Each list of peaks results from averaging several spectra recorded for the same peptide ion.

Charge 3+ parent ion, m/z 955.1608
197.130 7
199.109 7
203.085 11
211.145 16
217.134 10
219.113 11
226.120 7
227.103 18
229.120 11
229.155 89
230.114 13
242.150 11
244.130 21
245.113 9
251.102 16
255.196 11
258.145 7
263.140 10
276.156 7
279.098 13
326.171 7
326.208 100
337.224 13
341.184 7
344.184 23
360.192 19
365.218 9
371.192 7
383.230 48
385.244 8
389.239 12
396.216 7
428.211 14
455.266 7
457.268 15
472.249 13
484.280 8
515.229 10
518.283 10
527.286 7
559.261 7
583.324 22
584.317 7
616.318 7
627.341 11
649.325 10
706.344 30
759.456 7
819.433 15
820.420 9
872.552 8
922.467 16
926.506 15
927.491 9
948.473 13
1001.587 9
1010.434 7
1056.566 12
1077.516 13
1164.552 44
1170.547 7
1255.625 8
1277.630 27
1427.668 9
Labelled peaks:
| m/z | ion |
|---|---|
| 258.145 | y2-H2O |
| 276.156 | y2 |
| 389.239 | y3 |
| 428.211 | int(QDIA) |
| 518.283 | y4 |
| 649.325 | y5 |
| 706.344 | y6 |
| 819.433 | y7 |
| 948.473 | y8 |
| 1077.516 | y9 |
| 1164.552 | y10 |
| 1277.630 | y11 |
Sequences that fit:
* K[+86.0368]AMLQDIATLTGGTVISEEIGMELEK: 90%
Modifications: hydroxyisobutyrylation on K1; Chemical formula: C123H211N29O44S2; Theoretical neutral mass: 2862.4606 Da; Taxon: Escherichia coli

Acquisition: The analysed material came from Escherichia coli. The peptide ions were fragmented by HCD.